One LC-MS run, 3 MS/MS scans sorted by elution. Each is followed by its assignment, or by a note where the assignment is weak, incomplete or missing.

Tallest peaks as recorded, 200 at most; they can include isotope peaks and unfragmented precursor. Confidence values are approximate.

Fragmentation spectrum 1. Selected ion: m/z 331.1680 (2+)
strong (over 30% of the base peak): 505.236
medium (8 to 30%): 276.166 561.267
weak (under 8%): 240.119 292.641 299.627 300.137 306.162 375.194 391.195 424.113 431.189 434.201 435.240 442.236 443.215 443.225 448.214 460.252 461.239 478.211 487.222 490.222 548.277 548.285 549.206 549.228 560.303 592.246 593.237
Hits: {"GVGGDTR": "fairly confident"}
Monoisotopic mass: 660.3191 Da
Precursor error: +3.5 ppm
Share of listed intensity explained: 65%
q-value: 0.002
Explained peaks:
- y2, 276.166
- y3, 391.195
- y4-NH3, 431.189
- y4, 448.214
- b6, 487.222
- y5, 505.236

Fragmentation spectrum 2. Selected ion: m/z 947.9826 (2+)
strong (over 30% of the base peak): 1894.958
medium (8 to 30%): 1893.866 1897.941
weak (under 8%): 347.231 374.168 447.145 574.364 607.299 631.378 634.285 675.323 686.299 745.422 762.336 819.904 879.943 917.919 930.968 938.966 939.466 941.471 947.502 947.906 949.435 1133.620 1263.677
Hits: {"GPGSAYTGAGSTGGSLNLISK": "tentative"}
Explained peaks:
- y3, 347.231
- y5, 574.364
- b7, 634.285
- b9, 762.336
- prec-H2O++, 938.966
- prec-NH3++, 939.466
- y12, 1133.620
- prec, 1894.958

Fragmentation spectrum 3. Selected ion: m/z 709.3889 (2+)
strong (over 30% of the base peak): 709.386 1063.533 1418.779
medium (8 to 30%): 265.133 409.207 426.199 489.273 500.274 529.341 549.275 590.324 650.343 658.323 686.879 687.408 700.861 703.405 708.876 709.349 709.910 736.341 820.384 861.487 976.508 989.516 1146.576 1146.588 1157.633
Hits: {"GALLSDGTLTVSAGR": "fairly confident"}
Monoisotopic mass: 1416.7573 Da
Precursor error: +4.2 ppm
Share of listed intensity explained: 33%
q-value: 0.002
Explained peaks:
- y5, 489.273
- y6, 590.324
- prec-NH3++, 700.861
- y7, 703.405
- prec++, 709.386
- y9, 861.487
- y10, 976.508
- y11, 1063.533

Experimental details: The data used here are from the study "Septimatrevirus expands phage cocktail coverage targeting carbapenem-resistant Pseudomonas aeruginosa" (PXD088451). Proteins were cut into peptides with trypsin. Which instrument? timsTOF HT.